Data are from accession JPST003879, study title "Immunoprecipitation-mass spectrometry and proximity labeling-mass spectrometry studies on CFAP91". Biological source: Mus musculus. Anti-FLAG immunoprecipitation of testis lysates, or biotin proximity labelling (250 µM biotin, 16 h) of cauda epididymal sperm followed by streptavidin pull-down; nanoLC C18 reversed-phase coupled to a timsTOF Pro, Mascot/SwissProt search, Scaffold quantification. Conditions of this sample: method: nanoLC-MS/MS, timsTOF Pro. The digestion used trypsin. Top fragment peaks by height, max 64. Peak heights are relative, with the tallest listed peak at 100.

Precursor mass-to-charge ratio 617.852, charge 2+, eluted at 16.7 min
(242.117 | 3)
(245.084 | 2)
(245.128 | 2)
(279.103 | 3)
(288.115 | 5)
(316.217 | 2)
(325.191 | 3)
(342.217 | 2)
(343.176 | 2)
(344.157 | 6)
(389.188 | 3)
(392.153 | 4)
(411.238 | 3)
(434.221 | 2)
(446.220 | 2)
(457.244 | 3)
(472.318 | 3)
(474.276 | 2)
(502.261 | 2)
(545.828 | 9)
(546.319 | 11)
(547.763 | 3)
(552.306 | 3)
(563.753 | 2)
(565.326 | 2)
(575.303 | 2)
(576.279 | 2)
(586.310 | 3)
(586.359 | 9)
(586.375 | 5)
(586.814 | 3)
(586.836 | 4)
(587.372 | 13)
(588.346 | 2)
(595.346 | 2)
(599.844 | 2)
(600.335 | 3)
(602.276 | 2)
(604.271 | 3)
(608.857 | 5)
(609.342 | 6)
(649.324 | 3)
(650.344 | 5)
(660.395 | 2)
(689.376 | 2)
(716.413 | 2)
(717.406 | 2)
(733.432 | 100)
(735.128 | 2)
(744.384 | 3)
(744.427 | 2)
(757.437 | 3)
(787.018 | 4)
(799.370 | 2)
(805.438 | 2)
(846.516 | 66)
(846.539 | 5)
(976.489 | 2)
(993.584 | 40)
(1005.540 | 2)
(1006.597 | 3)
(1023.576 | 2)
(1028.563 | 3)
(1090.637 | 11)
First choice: [Carbamidomethyl]-SPFIFNAIIR
Estimated confidence: 0.85
Alternatives: something else 0.15
Modified residues: carbamidomethylation on the N-terminus; Elemental formula: C59H91N15O14; Monoisotopic mass: 1233.6870 Da; Explained intensity: 62%; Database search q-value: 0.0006; Protein: 3 beta-hydroxysteroid dehydrogenase/Delta 5-->4-isomerase type 1 (Hsd3b1, P24815); Protein's organism: Mus musculus; Neutral mass: 1233.689 Da; Residues the ladder does not order: A7-R10
Matched peaks: 472.318 is y4 | 586.375 is y5 | 733.432 is y6 | 846.516 is y7 | 993.584 is y8 | 1090.637 is y9 | 545.828 is y9(2+) | 242.117 is b2 | 389.188 is b3 | 502.261 is b4 | 649.324 is b5 | 716.413 is y6-NH3 | 608.857 is parent-H2O(2+) | 609.342 is parent-NH3(2+) | 245.128 is internal PF